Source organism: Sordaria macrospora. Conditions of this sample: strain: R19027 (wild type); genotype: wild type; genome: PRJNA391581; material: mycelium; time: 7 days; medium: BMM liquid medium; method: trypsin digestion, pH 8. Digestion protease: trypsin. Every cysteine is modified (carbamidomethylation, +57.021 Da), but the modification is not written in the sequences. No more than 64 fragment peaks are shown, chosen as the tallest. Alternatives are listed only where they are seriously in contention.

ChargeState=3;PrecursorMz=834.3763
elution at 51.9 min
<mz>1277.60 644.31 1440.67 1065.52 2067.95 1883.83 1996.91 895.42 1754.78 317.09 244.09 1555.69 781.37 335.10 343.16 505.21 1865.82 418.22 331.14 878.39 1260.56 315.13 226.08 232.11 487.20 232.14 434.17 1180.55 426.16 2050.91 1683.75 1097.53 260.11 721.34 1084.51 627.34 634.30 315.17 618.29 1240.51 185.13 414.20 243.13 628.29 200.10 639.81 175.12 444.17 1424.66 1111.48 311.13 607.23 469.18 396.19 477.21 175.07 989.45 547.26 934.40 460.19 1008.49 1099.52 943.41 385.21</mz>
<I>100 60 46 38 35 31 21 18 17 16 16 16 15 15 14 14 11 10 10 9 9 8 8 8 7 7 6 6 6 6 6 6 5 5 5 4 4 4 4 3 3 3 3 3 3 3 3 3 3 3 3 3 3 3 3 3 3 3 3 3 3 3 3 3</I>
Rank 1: SSCVAIEAQDYPDGINHPEWGR - 99%
PTMs: only the fixed ones | Calculated mass: 2500.1077 Da | Precursor mass error: -0.3 ppm | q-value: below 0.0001 | Organism: Sordaria macrospora | Neutral mass: 2500.107 Da | Order not fixed by the main ion series: G14-I15
Matched peaks: 175.12: y1, 232.14: y2, 418.22: y3, 547.26: y4, 644.31: y5, 781.37: y6, 895.42: y7, 1065.52: y9, 1180.55: y10, 1277.60: y11, 1440.67: y12, 1555.69: y13, 1683.75: y14, 1754.78: y15, 1883.83: y16, 1996.91: y17, 2067.95: y18, 175.07: b2, 335.10: b3, 434.17: b4, 505.21: b5, 618.29: b6, 878.39: y7-NH3, 1260.56: y11-NH3, 1865.82: y16-H2O, 2050.91: y18-NH3, 317.09: b3-H2O, 487.20: b5-H2O, 477.21: a5, 185.13: int(AI), 200.10: int(AQ), 232.11: int(CV-CO), 243.13: int(IE), 244.09: int(QD), 260.11: int(CV), 315.13: int(AQD), 331.14: int(CVA), 385.21: int(AIEA), 444.17: int(EAQD), 634.30: int(PDGINH)